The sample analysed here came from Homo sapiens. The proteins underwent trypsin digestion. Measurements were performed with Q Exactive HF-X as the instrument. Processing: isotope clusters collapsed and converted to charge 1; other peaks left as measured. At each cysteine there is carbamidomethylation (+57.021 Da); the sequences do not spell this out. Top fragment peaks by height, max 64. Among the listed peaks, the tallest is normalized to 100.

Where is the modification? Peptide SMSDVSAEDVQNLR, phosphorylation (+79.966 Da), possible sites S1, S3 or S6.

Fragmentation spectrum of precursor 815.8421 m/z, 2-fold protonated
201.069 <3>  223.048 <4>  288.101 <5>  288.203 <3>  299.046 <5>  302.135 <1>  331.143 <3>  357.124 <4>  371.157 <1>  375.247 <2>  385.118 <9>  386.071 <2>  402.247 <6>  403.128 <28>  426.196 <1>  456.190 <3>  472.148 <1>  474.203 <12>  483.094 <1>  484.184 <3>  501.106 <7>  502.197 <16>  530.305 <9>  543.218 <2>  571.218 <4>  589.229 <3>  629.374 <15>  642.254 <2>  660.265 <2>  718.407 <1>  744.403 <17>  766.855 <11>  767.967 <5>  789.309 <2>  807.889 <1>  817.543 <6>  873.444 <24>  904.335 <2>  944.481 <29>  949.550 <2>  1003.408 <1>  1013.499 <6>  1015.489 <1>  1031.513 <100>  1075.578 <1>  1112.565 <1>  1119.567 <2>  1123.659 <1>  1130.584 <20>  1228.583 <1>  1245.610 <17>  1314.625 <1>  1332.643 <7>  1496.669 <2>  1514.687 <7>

There is a fit between b2 at 299.046 and y12 at 1332.643 and S1, and none between b2 at 299.046 and y12 at 1332.643 and S3. y9 at 1031.513, y10 at 1130.584 and y11 at 1245.610 will fit S1 but will not fit S6. The modification sits at S1, so the peptide is S[Phospho]MSDVSAEDVQNLR.

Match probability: 99%
Peak labels:
288.203	y2
402.247	y3
530.305	y4
629.374	y5
744.403	y6
873.444	y7
944.481	y8
1031.513	y9
1130.584	y10
1245.610	y11
1332.643	y12
299.046	b2
501.106	b4
1013.499	y9-18
1112.565	y10-18
1228.583	y11-17
1314.625	y12-18
201.069	b2-98
288.101	b3-98
403.128	b4-98
483.094	b4-18
502.197	b5-98
589.229	b6-98
660.265	b7-98
789.309	b8-98
904.335	b9-98
1003.408	b10-98
766.855	p-98(2+)
302.135	int(SDV)